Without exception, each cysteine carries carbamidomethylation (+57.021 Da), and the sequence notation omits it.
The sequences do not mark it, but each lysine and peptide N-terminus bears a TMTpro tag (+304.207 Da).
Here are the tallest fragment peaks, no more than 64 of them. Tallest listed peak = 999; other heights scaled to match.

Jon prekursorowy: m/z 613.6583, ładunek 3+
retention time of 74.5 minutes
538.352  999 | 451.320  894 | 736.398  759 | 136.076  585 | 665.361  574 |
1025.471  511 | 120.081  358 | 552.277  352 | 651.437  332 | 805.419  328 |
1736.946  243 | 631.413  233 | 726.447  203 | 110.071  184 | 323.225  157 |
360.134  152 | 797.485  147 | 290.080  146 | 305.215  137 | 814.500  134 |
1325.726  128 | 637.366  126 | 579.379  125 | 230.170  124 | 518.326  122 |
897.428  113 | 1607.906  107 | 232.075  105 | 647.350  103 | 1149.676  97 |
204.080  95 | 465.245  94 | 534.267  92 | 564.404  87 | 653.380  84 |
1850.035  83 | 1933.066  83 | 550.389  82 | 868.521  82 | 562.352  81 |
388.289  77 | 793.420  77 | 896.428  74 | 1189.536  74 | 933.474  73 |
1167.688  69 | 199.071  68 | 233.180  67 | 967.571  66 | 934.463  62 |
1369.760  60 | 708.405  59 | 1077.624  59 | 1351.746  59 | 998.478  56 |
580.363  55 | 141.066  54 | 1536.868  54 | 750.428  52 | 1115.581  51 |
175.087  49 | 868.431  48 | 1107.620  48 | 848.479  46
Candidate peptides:
* CSLACEYLSK, 99%
Formula: C67[13C]14H133N15[15N]4O24S2; Theoretical neutral mass: 1837.9563 Da; Precursor error: -1.8 ppm; Share of listed intensity explained: 57%; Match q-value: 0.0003; Protein match: Synaptic vesicle 2-related protein (Svop, Q9Z2I7); Protein positions: 361-370; Organism: Rattus norvegicus; Measured neutral mass: 1837.953 Da; Residues the ladder does not order: none
Annotated peaks: 451.320 y(1) +K, 538.352 y(2) +S, 651.437 y(3) +L, 814.500 y(4) +Y, 465.245 b(1) +C, 552.277 b(2) +S, 665.361 b(3) +L, 736.398 b(4) +A, 896.428 b(5) +C, 1025.471 b(6) +E, 534.267 b(2)-H2O, 647.350 b(3)-H2O, 637.366 a(3), 708.405 a(4), 868.431 a(5), 204.080 int(AC-CO), 232.075 int(AC), 290.080 int(CE), 136.076 Y immonium, 305.215 cleaved tag

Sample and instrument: The sample was prepared from Rattus norvegicus. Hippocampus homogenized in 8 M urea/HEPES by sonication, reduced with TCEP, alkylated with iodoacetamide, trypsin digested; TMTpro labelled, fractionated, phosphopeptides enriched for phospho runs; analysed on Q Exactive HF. Sample details: material: hippocampus; time: young adult (8 weeks old at start); tmt mix: ethanol gavage and water gavage rats; fraction: 6. enzyme=trypsin. The data come from Q Exactive HF.